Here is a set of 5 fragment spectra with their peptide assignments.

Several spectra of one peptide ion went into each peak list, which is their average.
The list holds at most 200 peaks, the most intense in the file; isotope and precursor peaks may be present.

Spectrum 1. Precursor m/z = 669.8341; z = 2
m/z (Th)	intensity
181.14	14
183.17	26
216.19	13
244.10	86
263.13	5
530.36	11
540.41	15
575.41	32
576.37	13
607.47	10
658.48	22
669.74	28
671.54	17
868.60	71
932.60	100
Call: ENYPLM[Oxidation]SILDK [fairly confident]
What each peak is: 216.19 a2, 244.10 b2, 575.41 y5, 576.37 y5 iso1, 932.60 y8

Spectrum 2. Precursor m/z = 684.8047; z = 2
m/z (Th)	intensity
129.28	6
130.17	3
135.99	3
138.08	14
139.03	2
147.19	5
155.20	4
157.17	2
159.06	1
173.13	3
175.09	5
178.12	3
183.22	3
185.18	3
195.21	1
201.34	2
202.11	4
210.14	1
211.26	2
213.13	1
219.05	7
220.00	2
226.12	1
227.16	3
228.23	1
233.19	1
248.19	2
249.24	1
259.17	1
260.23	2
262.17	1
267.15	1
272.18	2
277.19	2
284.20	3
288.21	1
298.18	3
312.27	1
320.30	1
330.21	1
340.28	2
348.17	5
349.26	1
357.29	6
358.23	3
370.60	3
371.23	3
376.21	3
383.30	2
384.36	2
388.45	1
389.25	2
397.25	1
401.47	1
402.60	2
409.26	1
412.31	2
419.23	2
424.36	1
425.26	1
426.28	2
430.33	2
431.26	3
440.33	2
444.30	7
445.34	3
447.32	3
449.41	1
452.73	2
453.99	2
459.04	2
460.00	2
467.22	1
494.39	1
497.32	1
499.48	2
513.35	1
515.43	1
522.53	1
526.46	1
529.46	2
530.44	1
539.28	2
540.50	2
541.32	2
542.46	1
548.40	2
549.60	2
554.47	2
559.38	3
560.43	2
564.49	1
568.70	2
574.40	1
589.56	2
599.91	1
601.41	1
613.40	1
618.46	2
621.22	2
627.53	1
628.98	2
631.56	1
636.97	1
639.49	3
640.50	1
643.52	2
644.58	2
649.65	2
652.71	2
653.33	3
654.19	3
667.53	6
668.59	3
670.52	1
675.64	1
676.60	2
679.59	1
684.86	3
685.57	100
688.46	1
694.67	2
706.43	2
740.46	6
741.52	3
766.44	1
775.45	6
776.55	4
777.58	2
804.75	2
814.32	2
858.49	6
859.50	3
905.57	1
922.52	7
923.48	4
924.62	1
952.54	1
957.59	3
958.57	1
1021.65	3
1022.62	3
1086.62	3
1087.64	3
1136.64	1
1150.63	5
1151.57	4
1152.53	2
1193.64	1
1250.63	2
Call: AM[Oxidation]EVM[Oxidation]SEDSPLK [confident]
What each peak is: 147.19 y1, 219.05 b2, 260.23 y2, 330.21 b3-H2O, 340.28 y3-NH3, 348.17 b3, 357.29 y3, 419.23 a4, 426.28 y4-H2O, 444.30 y4, 447.32 b4, 559.38 y5, 688.46 y6, 775.45 y7, 776.55 y7 iso1, 922.52 y8, 923.48 y8 iso1, 1150.63 y10, 1151.57 y10 iso1

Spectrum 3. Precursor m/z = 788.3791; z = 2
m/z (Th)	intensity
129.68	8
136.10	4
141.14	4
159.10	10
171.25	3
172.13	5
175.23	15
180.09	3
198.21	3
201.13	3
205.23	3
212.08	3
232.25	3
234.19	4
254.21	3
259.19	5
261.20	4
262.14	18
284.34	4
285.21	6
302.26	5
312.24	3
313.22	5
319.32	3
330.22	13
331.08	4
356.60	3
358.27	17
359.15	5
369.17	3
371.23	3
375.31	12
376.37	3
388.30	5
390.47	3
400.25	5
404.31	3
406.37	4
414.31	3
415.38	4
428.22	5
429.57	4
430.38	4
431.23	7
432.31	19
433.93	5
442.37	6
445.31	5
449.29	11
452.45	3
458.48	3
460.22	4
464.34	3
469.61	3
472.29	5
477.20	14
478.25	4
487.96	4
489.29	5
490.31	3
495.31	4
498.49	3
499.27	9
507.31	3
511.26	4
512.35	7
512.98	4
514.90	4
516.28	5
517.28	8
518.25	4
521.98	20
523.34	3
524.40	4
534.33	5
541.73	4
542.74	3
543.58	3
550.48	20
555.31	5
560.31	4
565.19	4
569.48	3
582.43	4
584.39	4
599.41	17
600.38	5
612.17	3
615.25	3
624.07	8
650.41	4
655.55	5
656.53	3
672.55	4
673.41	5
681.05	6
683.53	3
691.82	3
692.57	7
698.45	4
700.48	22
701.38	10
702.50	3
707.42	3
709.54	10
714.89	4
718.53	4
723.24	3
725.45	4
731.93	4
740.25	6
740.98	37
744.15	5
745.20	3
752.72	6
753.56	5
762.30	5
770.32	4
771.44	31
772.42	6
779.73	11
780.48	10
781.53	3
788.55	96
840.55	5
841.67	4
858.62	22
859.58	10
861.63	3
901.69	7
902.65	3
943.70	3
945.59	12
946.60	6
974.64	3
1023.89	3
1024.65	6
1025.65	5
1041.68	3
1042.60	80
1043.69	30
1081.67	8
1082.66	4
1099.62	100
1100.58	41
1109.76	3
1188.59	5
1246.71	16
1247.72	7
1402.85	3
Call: ASGNFGPSSATSHLSR [confident]
What each peak is: 141.14 b2-H2O, 159.10 b2, 175.23 y1, 198.21 b3-H2O, 262.14 y2, 302.26 a4, 312.24 b4-H2O, 313.22 b4-NH3, 330.22 b4, 358.27 y3-NH3, 359.15 y3-NH3 iso1, 375.31 y3, 376.37 y3 iso1, 449.29 a5, 460.22 b5-NH3, 477.20 b5, 478.25 b5 iso1, 495.31 y4-NH3, 512.35 y4, 516.28 b6-H2O, 517.28 b6-NH3, 518.25 b6-NH3 iso1, 521.98 y10++, 534.33 b6, 550.48 y11++, 599.41 y5, 600.38 y5 iso1, 624.07 y12++, 700.48 y6, 709.54 y14++, 771.44 y7, 772.42 y7 iso1, 779.73 precursor-H2O++, 840.55 y8-H2O, 858.62 y8, 859.58 y8 iso1, 945.59 y9, 946.60 y9 iso1, 1042.60 y10, 1043.69 y10 iso1, 1081.67 y11-H2O, 1099.62 y11, 1100.58 y11 iso1, 1246.71 y12, 1247.72 y12 iso1

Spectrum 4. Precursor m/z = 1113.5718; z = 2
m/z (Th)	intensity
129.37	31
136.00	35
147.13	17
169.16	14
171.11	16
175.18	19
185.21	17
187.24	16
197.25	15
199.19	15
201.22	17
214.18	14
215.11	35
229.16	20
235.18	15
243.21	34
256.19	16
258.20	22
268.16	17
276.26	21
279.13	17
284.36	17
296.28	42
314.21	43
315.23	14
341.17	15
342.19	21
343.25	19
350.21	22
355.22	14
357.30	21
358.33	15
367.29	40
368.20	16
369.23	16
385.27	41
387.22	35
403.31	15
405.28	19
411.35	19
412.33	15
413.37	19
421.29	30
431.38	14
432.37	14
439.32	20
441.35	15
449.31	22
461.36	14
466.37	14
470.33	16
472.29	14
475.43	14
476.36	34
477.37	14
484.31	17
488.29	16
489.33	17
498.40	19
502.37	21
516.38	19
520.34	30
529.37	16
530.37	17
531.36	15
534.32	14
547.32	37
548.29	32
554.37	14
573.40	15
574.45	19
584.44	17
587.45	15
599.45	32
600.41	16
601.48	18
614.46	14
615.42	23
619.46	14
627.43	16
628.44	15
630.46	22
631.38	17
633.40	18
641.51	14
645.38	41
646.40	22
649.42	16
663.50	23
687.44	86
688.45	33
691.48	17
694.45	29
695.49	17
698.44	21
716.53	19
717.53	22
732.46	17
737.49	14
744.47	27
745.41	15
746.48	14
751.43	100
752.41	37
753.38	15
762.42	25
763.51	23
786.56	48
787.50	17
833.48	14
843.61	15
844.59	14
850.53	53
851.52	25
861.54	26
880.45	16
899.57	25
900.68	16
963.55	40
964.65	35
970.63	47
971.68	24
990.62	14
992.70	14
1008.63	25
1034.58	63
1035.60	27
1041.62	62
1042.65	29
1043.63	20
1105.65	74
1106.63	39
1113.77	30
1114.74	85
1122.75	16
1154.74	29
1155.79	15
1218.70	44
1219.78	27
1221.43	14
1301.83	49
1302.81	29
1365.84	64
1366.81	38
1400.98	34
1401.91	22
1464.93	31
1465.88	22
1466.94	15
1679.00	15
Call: ELAAYDVVFLAALVGM[Oxidation]AAEEK [confident]
What each peak is: 136.00 immonium Y, 147.13 y1, 215.11 a2, 243.21 b2, 258.20 y2-H2O, 276.26 y2, 296.28 b3-H2O, 314.21 b3, 357.30 a4, 367.29 b4-H2O, 385.27 b4, 405.28 y3, 476.36 y4, 477.37 y4 iso1, 520.34 a5, 529.37 y5-H2O, 530.37 b5-H2O, 547.32 y5, 645.38 b6-H2O, 646.40 b6-H2O iso1, 663.50 b6, 694.45 y6, 695.49 y6 iso1, 744.47 b7-H2O, 745.41 b7-H2O iso1, 751.43 y7, 752.41 y7 iso1, 762.42 b7, 833.48 a8 or y8-NH3, 850.53 y8, 851.52 y8 iso1, 861.54 b8, 963.55 y9, 990.62 b9-H2O, 992.70 y19++, 1008.63 b9, 1034.58 y10, 1035.60 y10 iso1, 1105.65 y11, 1106.63 y11 iso1, 1218.70 y12, 1219.78 y12 iso1, 1365.84 y13, 1366.81 y13 iso1, 1464.93 y14, 1465.88 y14 iso1, 1679.00 y16

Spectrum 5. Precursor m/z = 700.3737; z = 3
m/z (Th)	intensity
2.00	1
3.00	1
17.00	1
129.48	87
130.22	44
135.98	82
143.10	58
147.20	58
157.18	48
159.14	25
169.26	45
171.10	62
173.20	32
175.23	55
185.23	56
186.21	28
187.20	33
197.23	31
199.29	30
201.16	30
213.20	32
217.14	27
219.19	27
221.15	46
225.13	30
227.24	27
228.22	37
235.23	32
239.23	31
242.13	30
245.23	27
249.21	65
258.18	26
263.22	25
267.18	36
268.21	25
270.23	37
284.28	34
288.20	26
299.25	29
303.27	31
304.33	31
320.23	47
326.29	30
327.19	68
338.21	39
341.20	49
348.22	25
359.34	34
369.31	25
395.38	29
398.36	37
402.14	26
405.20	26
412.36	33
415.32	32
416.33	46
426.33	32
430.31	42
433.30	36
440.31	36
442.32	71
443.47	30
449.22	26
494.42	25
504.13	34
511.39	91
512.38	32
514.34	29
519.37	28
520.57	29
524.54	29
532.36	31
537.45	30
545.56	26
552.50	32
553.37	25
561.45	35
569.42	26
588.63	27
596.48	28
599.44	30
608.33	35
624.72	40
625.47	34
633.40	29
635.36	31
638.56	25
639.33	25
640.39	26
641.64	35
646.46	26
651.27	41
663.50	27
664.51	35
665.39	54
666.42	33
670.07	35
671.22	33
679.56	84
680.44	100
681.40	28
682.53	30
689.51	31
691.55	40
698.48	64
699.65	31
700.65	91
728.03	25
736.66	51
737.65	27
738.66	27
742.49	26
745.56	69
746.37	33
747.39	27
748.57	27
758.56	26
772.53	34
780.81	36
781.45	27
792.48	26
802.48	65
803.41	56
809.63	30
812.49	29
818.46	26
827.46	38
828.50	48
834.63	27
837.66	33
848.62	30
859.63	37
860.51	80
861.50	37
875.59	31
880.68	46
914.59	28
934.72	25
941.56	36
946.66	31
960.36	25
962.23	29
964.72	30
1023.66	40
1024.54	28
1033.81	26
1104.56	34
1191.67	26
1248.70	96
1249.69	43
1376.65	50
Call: AVVGVLALQGSYNEHMAALR [confident]
What each peak is: 135.98 immonium Y, 143.10 a2, 157.18 y1-H2O, 171.10 b2, 175.23 y1, 242.13 a3, 270.23 b3 or y2-H2O, 288.20 y2, 299.25 a4, 327.19 b4, 359.34 y3, 412.36 y4-H2O, 426.33 b5, 430.31 y4, 561.45 y5, 596.48 y10++, 624.72 y11++, 745.56 y13++, 780.81 y14++, 827.46 y7, 834.63 b9-NH3, 837.66 y15++, 941.56 y8, 1104.56 y9, 1191.67 y10, 1248.70 y11, 1249.69 y11 iso1, 1376.65 y12

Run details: Organism(s): Zea mays. The peptide ions were fragmented by HCD. Fragment m/z values are accurate only to about 0.5.